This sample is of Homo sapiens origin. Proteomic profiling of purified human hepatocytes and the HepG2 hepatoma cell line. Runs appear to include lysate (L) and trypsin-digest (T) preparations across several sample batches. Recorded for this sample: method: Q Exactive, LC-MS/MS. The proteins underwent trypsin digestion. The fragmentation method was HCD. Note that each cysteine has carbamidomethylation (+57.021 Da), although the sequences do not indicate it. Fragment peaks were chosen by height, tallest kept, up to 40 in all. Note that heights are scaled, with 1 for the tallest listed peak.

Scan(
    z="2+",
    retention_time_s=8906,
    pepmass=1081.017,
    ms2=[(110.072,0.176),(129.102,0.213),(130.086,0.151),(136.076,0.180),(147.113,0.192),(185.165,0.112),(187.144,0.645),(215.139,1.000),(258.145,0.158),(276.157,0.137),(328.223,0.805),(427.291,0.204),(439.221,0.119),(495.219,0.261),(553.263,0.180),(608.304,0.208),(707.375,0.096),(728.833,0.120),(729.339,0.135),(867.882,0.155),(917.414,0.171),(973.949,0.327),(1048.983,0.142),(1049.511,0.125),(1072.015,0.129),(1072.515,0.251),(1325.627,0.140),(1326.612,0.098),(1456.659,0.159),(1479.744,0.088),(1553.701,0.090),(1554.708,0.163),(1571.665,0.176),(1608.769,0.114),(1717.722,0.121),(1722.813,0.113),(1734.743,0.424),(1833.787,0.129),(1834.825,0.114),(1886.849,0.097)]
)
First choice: TLLVYDMNLREMENYEK [99%]
Formula: C94H149N23O31S2; Calculated monoisotopic mass: 2160.0231 Da; Source protein: THO complex subunit 7 (THOC7, Q6I9Y2); Species: Homo sapiens; Residues the ladder does not order: T1-L2, N8-M12
Fragment matches: y1 at 147.113 | y2 at 276.157 | y3 at 439.221 | y4 at 553.263 | y10 at 1325.627 | y11 at 1456.659 | y11++ at 728.833 | y12 at 1571.665 | y13 at 1734.743 | y13++ at 867.882 | y14 at 1833.787 | y14++ at 917.414 | y15++ at 973.949 | b2 at 215.139 | b3 at 328.223 | b4 at 427.291 | b12 at 1479.744 | b13 at 1608.769 | b14 at 1722.813 | y1-H2O at 129.102 | y1-NH3 at 130.086 | y2-H2O at 258.145 | y12-H2O at 1553.701 | y13-NH3 at 1717.722 | a2 at 187.144 | precursor-H2O++ at 1072.015 | precursor-NH3++ at 1072.515 | immonium Y at 136.076 | y11++ M+1 at 729.339 | y12-H2O M+1 at 1554.708